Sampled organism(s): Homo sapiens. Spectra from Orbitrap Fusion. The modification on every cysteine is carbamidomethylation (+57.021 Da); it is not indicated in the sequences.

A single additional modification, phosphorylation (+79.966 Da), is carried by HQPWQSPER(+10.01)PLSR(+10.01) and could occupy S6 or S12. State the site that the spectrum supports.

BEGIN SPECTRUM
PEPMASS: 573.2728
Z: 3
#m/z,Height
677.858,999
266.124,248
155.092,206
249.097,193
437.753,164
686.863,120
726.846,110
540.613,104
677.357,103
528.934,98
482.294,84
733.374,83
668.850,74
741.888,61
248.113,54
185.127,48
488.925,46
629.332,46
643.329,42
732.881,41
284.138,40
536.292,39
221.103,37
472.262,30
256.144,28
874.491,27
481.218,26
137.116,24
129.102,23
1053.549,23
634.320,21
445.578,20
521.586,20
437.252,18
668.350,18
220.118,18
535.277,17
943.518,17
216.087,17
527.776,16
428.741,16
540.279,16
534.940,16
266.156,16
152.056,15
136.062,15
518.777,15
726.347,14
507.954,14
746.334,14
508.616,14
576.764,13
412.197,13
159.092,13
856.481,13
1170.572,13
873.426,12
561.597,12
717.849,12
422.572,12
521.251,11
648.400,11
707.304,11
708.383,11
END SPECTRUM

Ion evidence (y7^2+ at 437.753, y4 at 482.294 and y7 at 874.491) fits S6, not S12. The modification resides on S6; written in full, HQPWQS(+79.97)PER(+10.01)PLSR(+10.01).

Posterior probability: 99%
Marked peaks:
| m/z | ion |
|---|---|
| 159.092 | immonium W |
| 185.127 | y1 |
| 248.113 | b2-18 |
| 249.097 | b2-17 |
| 256.144 | int. PW-28 |
| 266.124 | b2 |
| 284.138 | int. PW |
| 412.197 | int. QPW |
| 437.753 | y7^2+ |
| 472.262 | y8-98^2+ |
| 482.294 | y4 |
| 521.251 | y8^2+ |
| 536.292 | y9-98^2+ |
| 540.613 | precursor-98^3+ |
| 576.764 | y9-17^2+ |
| 629.332 | y10-98^2+ |
| 648.400 | y5 |
| 677.858 | y11-98^2+ |
| 726.846 | y11^2+ |
| 741.888 | y12-98^2+ |
| 746.334 | b6-98 |
| 856.481 | y7-18 |
| 874.491 | y7 |
| 943.518 | y8-98 |